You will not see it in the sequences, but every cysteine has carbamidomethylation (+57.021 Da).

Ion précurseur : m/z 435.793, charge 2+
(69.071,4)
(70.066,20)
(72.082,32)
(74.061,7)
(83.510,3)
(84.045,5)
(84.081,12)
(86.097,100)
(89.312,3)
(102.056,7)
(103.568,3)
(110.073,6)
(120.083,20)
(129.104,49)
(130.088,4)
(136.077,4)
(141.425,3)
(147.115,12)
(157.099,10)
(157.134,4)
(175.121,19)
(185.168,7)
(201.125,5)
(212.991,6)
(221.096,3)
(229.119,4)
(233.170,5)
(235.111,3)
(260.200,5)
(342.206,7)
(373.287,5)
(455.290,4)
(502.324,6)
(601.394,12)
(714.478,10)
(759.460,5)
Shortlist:
- GVIVELIK 99%
Modified residues: none; Calculated mass: 869.5586 Da; Intensity explained: 70%; Bond coverage: 6 of 7; Protein: RuvB-like 1 (RUVBL1, Q9Y265); Location: 50-57; Taxon: Homo sapiens; Stretches of unproven order: G1-V2
Annotated peaks:
- 72.082: immonium V
- 84.045: immonium E-H2O
- 84.081: immonium K-NH3
- 86.097: immonium L/I
- 102.056: immonium E
- 129.104: a2
- 130.088: y1-NH3
- 147.115: y1
- 157.099: b2
- 201.125: int. VE-CO
- 229.119: int. VE
- 260.200: y2
- 342.206: int. IVE
- 373.287: y3
- 455.290: int. IVEL
- 502.324: y4
- 601.394: y5
- 714.478: y6

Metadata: The specimen is from Homo sapiens. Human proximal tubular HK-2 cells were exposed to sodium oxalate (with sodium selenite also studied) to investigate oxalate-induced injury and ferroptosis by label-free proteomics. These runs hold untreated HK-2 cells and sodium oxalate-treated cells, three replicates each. Recorded for this sample: strain: HK-2; material: cells. The proteins underwent trypsin digestion. Instrument: Q Exactive; fragmentation: HCD.